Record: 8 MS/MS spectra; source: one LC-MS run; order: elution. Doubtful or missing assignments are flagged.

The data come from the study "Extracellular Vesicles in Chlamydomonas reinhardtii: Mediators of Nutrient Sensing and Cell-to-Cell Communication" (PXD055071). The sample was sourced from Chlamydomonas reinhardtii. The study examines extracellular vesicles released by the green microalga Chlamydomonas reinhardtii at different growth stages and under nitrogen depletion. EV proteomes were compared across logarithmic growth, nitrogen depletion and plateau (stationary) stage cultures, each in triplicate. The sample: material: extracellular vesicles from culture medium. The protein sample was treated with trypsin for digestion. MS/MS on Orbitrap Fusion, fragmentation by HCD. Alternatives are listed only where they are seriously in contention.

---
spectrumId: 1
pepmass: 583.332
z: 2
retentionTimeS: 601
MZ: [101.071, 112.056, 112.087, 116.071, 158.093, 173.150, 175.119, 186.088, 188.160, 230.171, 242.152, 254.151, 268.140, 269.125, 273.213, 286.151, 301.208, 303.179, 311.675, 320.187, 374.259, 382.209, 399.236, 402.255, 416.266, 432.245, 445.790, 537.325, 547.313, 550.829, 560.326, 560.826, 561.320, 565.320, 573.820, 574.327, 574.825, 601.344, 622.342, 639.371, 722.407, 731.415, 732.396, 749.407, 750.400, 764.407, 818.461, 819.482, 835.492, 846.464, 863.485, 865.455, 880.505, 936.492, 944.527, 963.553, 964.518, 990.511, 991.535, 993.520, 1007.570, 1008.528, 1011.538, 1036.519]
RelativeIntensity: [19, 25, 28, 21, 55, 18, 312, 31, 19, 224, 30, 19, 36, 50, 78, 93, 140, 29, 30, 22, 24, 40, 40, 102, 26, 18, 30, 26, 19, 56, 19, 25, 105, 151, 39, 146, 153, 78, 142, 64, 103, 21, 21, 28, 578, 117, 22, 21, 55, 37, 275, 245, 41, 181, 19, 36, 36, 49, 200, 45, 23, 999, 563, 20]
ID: (+229.16)-ATYGQLQR (confidence 99%)
PTMs: a TMT 6/10/11-plex tag on the N-terminus
Matched intensity: 57%
Order taken from the database: none
Annotated peaks:
- 101.071: Q immonium
- 112.087: R-NH3 immonium
- 158.093: y1-NH3
- 175.119: y1
- 186.088: int GQ
- 230.171: intact tag
- 242.152: int QL
- 273.213: a1
- 286.151: y2-NH3
- 301.208: b1
- 303.179: y2
- 374.259: a2
- 399.236: y3-NH3
- 402.255: b2
- 416.266: y3
- 537.325: a3
- 547.313: b3-H2O
- 565.320: b3
- 574.327: precursor-H2O++
- 574.825: precursor-H2O++ M+1
- 601.344: y5
- 622.342: b4
- 722.407: a5
- 732.396: b5-H2O
- 750.400: b5
- 764.407: y6
- 835.492: a6
- 846.464: b6-NH3
- 863.485: b6
- 865.455: y7
- 963.553: a7
- 991.535: b7

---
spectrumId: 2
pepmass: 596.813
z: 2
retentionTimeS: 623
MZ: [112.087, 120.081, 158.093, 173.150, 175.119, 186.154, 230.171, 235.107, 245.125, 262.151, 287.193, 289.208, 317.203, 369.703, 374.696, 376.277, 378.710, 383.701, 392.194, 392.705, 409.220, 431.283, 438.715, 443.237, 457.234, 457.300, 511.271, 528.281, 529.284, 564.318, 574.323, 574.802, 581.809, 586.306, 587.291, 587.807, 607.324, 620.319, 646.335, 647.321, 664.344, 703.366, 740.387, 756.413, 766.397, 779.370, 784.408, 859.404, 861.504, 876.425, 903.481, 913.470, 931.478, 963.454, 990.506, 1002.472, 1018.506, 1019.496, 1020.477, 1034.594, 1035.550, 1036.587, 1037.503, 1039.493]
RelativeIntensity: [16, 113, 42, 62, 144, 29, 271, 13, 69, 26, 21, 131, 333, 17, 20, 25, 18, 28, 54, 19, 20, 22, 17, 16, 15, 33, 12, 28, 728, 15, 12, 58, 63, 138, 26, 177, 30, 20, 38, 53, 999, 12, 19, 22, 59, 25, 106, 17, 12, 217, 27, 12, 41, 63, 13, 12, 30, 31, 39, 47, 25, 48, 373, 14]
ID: (+229.16)-SPDGPTFSR (confidence 99%)
PTMs: a TMT 6/10/11-plex tag on the N-terminus
Matched intensity: 76%
Species: Chlamydomonas reinhardtii
Order taken from the database: P5-T6
Annotated peaks:
- 112.087: R-NH3 immonium
- 120.081: F immonium
- 158.093: y1-NH3
- 175.119: y1
- 230.171: intact tag
- 235.107: int FS
- 245.125: y2-NH3
- 262.151: y2
- 289.208: a1
- 317.203: b1
- 392.194: y3-NH3
- 409.220: y3
- 438.715: y8++
- 511.271: b3-H2O
- 529.284: b3
- 586.306: b4
- 587.807: precursor-H2O++
- 607.324: y5
- 646.335: y6-H2O
- 647.321: y6-NH3
- 664.344: y6
- 756.413: a6
- 766.397: b6-H2O
- 779.370: y7
- 784.408: b6
- 859.404: y8-NH3
- 876.425: y8
- 903.481: a7
- 913.470: b7-H2O
- 931.478: b7
- 990.506: a8
- 1018.506: b8

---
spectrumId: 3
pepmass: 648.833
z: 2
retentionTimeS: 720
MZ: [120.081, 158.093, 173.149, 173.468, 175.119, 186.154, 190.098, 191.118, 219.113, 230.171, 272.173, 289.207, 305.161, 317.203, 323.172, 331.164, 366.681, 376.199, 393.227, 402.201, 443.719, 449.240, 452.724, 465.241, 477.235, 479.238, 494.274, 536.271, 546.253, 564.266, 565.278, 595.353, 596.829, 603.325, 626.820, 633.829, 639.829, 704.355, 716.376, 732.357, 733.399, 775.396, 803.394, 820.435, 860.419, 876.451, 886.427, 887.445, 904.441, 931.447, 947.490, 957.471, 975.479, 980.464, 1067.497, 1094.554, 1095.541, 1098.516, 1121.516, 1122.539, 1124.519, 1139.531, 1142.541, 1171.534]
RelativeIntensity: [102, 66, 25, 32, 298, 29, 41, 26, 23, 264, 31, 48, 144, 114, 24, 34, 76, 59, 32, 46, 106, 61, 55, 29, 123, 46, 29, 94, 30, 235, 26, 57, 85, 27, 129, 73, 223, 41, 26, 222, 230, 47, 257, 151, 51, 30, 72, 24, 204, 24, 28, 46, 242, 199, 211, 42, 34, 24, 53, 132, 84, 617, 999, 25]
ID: (+229.16)-SC(+57.02)SPAATAFR (confidence 99%)
PTMs: a TMT 6/10/11-plex tag on the N-terminus and carbamidomethylation on C2
Matched intensity: 55%
Species: Chlamydomonas reinhardtii
Order taken from the database: P4-A5
Annotated peaks:
- 120.081: F immonium
- 158.093: y1-NH3
- 175.119: y1
- 191.118: int AF-CO
- 219.113: int AF
- 230.171: intact tag
- 289.207: a1
- 305.161: y2-NH3
- 317.203: b1
- 376.199: y3-NH3
- 393.227: y3
- 449.240: a2
- 477.235: b2
- 494.274: y4
- 536.271: a3
- 546.253: b3-H2O
- 564.266: b3
- 639.829: precursor-H2O++
- 716.376: y7-NH3
- 732.357: b5
- 733.399: y7
- 775.396: a6
- 803.394: b6
- 820.435: y8
- 876.451: a7
- 886.427: b7-H2O
- 904.441: b7
- 947.490: a8
- 957.471: b8-H2O
- 975.479: b8
- 980.464: y9
- 1094.554: a9
- 1122.539: b9

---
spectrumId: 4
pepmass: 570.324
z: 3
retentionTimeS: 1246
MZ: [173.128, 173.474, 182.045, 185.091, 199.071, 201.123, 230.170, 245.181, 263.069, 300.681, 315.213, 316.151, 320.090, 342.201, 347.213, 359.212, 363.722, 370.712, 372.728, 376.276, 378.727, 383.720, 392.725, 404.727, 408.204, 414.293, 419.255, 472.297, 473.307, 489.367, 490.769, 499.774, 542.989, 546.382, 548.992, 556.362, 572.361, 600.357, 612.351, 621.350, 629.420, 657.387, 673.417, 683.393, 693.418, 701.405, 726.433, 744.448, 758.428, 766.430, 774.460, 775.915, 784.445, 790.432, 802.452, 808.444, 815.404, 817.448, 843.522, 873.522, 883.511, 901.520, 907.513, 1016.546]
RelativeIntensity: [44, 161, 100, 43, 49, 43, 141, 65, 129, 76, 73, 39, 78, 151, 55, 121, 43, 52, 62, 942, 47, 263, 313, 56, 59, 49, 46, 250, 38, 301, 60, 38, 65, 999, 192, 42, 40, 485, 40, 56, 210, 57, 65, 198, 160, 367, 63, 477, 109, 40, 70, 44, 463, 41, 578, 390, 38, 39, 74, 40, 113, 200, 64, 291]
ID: (+229.16)-ELQTTVDM(+15.99)GLK(+229.16) (confidence 99%)
PTMs: a TMT 6/10/11-plex tag on the N-terminus, oxidation on M8 and a TMT 6/10/11-plex tag on K11
Matched intensity: 74%
Species: Chlamydomonas reinhardtii
Order taken from the database: none
Annotated peaks:
- 173.128: int TV-CO
- 201.123: int TV
- 230.170: intact tag
- 245.181: y2++
- 263.069: int DM(+15.99)
- 315.213: y4-CH4SO++
- 316.151: int TVD
- 320.090: int DM(+15.99)G
- 347.213: y4++
- 359.212: b1
- 372.728: y5-CH4SO++
- 376.276: y1
- 404.727: y5++
- 472.297: b2
- 546.382: y3
- 548.992: precursor-CH4SO+++
- 572.361: a3
- 600.357: b3
- 629.420: y4-CH4SO
- 683.393: b4-H2O
- 693.418: y4
- 701.405: b4
- 744.448: y5-CH4SO
- 774.460: a5
- 784.445: b5-H2O
- 790.432: y5-H2O
- 802.452: b5
- 808.444: y5
- 873.522: a6
- 883.511: b6-H2O
- 901.520: b6
- 907.513: y6
- 1016.546: b7

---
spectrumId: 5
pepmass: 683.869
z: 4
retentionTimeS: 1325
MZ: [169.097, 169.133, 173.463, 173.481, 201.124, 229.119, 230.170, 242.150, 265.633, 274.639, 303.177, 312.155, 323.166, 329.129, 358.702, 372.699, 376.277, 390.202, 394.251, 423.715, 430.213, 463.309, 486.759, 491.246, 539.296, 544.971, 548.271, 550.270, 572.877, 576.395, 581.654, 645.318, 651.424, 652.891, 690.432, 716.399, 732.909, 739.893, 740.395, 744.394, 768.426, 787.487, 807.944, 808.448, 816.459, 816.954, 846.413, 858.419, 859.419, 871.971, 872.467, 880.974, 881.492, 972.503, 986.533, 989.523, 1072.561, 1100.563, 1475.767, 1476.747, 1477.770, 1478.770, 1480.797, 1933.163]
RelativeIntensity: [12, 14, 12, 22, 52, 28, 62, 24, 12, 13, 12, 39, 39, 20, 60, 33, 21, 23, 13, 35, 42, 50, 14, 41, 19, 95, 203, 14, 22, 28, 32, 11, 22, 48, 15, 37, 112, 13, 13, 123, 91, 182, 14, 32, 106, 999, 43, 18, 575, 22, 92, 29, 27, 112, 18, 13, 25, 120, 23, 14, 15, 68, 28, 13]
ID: (+229.16)-C(+57.02)TGPVDLQPAC(+57.02)C(+57.02)K(+229.16)PNLSK(+229.16) (confidence 99%)
PTMs: a TMT 6/10/11-plex tag on the N-terminus, carbamidomethylation on C1, carbamidomethylation on C11, carbamidomethylation on C12, a TMT 6/10/11-plex tag on K13 and a TMT 6/10/11-plex tag on K18
Matched intensity: 81%
Species: Chlamydomonas reinhardtii
Order taken from the database: none
Annotated peaks:
- 169.097: int PA
- 201.124: int LS
- 229.119: int DL
- 230.170: intact tag
- 242.150: int LQ
- 312.155: int PVD
- 329.129: int PAC(+57.02)
- 376.277: y1
- 390.202: b1
- 394.251: y5++
- 463.309: y2
- 491.246: b2
- 544.971: y10+++
- 548.271: b3
- 572.877: y6++
- 576.395: y3
- 645.318: b4
- 652.891: y7++
- 690.432: y4
- 716.399: a5
- 732.909: y8++
- 744.394: b5
- 768.426: y9++
- 787.487: y5
- 807.944: y10-H2O++
- 816.954: y10++
- 846.413: int PAC(+57.02)C(+57.02)K(+229.16)
- 859.419: b6
- 871.971: y11-H2O++
- 872.467: y11-NH3++
- 972.503: b7
- 986.533: y13-NH3++
- 1072.561: a8
- 1100.563: b8

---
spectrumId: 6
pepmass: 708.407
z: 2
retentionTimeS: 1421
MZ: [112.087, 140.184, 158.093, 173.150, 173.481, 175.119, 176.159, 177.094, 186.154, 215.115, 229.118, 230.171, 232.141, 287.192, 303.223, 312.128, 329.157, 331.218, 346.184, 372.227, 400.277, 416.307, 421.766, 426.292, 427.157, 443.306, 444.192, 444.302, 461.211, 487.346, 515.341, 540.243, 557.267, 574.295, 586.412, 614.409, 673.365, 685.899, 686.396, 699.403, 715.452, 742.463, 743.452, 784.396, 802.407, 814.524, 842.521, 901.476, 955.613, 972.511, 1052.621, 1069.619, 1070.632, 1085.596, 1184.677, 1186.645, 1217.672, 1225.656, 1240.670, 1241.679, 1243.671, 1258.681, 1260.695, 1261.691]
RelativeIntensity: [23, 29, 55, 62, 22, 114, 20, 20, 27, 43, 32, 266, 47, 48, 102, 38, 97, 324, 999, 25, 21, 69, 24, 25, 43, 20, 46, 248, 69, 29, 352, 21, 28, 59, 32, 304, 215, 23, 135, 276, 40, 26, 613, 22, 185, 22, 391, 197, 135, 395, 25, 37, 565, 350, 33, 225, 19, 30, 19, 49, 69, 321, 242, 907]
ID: (+229.16)-TIAVEVLDNGR (confidence 99%)
PTMs: a TMT 6/10/11-plex tag on the N-terminus
Matched intensity: 73%
Species: Chlamydomonas reinhardtii
Order taken from the database: none
Annotated peaks:
- 112.087: R-NH3 immonium
- 158.093: y1-NH3
- 175.119: y1
- 215.115: y2-NH3
- 229.118: int VE
- 230.171: intact tag
- 232.141: y2
- 303.223: a1
- 329.157: y3-NH3
- 331.218: b1
- 346.184: y3
- 416.307: a2
- 426.292: b2-H2O
- 444.302: b2
- 461.211: y4
- 487.346: a3
- 515.341: b3
- 557.267: y5-NH3
- 574.295: y5
- 586.412: a4
- 614.409: b4
- 673.365: y6
- 699.403: precursor-H2O++
- 715.452: a5
- 743.452: b5
- 784.396: y7-H2O
- 802.407: y7
- 814.524: a6
- 842.521: b6
- 901.476: y8
- 955.613: b7
- 972.511: y9
- 1052.621: b8-H2O
- 1070.632: b8
- 1085.596: y10
- 1184.677: b9

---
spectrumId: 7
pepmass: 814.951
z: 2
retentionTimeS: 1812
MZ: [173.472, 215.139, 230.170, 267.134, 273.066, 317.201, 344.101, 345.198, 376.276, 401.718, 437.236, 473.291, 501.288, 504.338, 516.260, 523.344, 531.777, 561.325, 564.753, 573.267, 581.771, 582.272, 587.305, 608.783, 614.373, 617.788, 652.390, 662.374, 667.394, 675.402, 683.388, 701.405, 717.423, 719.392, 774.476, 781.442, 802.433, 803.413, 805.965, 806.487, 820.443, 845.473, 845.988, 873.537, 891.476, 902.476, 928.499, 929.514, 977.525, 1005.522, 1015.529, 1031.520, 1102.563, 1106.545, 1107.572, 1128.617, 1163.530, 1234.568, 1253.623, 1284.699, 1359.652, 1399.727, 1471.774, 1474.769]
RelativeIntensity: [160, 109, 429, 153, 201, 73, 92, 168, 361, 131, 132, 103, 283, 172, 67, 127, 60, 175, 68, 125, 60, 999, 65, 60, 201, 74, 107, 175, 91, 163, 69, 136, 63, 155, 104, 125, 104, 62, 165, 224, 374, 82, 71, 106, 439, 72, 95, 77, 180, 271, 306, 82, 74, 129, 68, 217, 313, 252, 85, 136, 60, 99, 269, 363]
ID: (+229.16)-DGVISFEEFK(+229.16) (confidence 50%); (+229.16)-DGVLSFEEFK(+229.16) (confidence 50%)
The I/L forms fit the peaks equally well.
Annotated peaks, assuming the first:
- 230.170: intact tag
- 317.201: a1
- 345.198: b1
- 376.276: y1
- 473.291: a3
- 501.288: b3
- 523.344: y2
- 614.373: b4
- 652.390: y3
- 683.388: b5-H2O
- 701.405: b5
- 781.442: y4
- 928.499: y5
- 977.525: b7
- 1015.529: y6
- 1106.545: b8
- 1128.617: y7
- 1253.623: b9
- 1284.699: y9

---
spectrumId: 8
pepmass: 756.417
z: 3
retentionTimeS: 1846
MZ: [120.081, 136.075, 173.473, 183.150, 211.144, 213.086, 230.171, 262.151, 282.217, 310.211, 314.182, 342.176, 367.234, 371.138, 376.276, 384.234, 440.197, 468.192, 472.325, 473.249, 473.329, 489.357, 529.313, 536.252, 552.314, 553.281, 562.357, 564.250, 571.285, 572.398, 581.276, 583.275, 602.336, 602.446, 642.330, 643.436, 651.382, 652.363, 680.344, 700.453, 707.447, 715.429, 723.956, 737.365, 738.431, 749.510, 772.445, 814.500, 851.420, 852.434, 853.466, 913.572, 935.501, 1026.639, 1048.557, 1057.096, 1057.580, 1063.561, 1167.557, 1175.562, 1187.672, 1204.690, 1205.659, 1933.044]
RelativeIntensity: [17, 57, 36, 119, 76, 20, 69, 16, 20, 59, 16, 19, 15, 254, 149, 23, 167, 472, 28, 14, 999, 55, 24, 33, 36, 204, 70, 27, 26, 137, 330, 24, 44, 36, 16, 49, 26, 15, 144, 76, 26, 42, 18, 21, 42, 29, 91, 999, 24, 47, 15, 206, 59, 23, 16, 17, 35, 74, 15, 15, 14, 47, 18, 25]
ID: (+229.16)-AATELGYQPDDQFLLK(+229.16) (confidence 90%)
PTMs: a TMT 6/10/11-plex tag on the N-terminus and a TMT 6/10/11-plex tag on K16
Matched intensity: 14%
Order taken from the database: A1-E4, P9-Q12
Annotated peaks:
- 120.081: F immonium
- 136.075: Y immonium
- 230.171: intact tag
- 376.276: y1
- 472.325: y2-NH3
- 489.357: y2
- 602.336: b4
- 602.446: y3
- 715.429: b5
- 749.510: y4
- 772.445: b6
- 935.501: b7
- 1063.561: b8
- 1187.672: y8-NH3
- 1204.690: y8